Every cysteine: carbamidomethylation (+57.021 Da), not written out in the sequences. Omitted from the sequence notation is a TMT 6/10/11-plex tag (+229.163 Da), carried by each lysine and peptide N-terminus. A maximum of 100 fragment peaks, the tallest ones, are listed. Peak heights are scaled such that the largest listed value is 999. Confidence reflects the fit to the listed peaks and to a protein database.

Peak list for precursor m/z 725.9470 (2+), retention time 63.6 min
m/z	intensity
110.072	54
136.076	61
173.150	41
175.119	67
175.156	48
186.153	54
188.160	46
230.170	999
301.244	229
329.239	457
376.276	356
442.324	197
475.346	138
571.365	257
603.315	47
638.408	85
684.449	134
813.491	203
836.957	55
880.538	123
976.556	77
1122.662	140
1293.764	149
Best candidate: VLELEYVK, confident
Calculated monoisotopic mass: 1449.8849 Da
Error: -3.7 ppm
Bonds covered: 7 of 7
From protein: Protein phosphatase 2, regulatory subunit A, beta a (ppp2r1ba, A5PMV7)
Residues: 195-202
Species: Danio rerio
Observed mass: 1449.879 Da
Order taken from the database: none
Ion assignments: Imm-Y at 136.08, cleaved tag at 230.17, a1 at 301.24, b1 at 329.24, y1 at 376.28, b2 at 442.32, y2 at 475.35, b3 at 571.37, y3 at 638.41, b4 at 684.45, b5 at 813.49, y5 at 880.54, b6 at 976.56, y7 at 1122.66

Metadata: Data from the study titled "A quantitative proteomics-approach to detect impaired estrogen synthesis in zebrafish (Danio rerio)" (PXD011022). Organism: Danio rerio. The protease used was trypsin. Spectra from Q Exactive.